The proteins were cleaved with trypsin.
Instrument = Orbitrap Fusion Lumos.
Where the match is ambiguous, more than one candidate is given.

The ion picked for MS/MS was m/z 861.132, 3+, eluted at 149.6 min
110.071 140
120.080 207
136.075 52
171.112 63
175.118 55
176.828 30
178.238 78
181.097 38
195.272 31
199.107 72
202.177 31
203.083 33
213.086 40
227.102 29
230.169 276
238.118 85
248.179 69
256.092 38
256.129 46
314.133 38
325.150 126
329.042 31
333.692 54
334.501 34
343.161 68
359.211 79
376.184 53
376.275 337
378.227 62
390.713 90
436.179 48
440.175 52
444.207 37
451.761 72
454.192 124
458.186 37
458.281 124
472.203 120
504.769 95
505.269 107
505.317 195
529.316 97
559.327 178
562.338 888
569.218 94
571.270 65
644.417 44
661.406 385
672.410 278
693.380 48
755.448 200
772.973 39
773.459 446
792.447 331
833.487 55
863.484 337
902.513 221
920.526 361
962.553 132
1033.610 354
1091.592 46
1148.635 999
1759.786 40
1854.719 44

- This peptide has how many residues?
  20 amino acid residues.

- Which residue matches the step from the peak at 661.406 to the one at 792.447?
  The spacing of 131.041 matches methionine (M), whose residue mass is 131.040.

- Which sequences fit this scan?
  (+229.16)-EVTITFIDPTGSEVAMVGEK(+229.16)
Estimated probability: 99%
Competing matches: none

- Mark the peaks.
  376.275 -> y1; 505.317 -> y2; 562.338 -> y3; 661.406 -> y4; 792.447 -> y5; 863.484 -> y6; 962.553 -> y7; 1091.592 -> y8; 359.211 -> b1; 458.281 -> b2; 559.327 -> b3; 672.410 -> b4; 773.459 -> b5; 920.526 -> b6; 1033.610 -> b7; 1148.635 -> b8; 755.448 -> b5-18; 902.513 -> b6-18; 644.417 -> a4; 171.112 -> VA internal; 181.097 -> PT-18 internal; 199.107 -> PT internal; 203.083 -> AM internal; 213.086 -> DP internal; 238.118 -> PTG-18 internal; 256.129 -> PTG internal; 314.133 -> DPT internal; 343.161 -> PTGS internal; 376.184 -> FID internal; 472.203 -> PTGSE internal; 571.270 -> PTGSEV internal; 120.080 -> imm(F); 230.169 -> tag ion

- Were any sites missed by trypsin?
  None.

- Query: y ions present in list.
  y1, y2, y3, y4, y5, y6, y7 and y8.

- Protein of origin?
  Anaphylatoxin-like domain-containing protein (A0ABI7X0R5), residues 194 to 213.

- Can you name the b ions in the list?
  b1, b2, b3, b4, b5, b6, b7 and b8.